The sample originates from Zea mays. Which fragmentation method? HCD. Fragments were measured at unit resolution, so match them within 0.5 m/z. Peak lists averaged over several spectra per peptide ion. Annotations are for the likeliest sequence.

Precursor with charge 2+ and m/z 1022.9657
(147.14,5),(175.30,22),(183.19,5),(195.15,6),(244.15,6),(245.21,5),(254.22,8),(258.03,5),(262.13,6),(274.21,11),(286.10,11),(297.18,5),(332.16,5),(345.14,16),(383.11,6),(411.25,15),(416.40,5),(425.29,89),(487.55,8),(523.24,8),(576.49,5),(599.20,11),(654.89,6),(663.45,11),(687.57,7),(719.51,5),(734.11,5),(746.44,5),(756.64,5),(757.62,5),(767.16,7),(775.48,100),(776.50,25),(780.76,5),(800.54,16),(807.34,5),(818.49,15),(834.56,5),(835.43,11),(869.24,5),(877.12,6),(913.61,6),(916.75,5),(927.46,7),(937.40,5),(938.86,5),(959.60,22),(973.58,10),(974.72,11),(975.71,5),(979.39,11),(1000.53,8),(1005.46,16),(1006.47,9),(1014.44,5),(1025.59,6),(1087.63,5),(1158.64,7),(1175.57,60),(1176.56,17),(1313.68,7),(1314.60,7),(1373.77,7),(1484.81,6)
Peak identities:
147.14,y1 +K
332.16,y3 +AN
663.45,y6 +TTE
800.54,y7 +H
913.61,y8 +L
1000.53,y9 +S
1373.77,y12 +EDE
687.57,y12++
274.21,b2 +LC(+57.02)
345.14,b3 +A
416.40,b4 +A
244.15,y2-NH3
1484.81,y13-NH3
Top hit: LC(+57.02)AAQQEDESLHTTEANK
Conf.: 0.90
Modifications: carbamidomethylation on C2
Formula: C82H133N25O34S
Calculated monoisotopic mass: 2043.9167 Da
Bonds covered: 10 of 17
Residues whose order the peaks leave open: L1-C2, E7-E9, T13-E15, A16-N17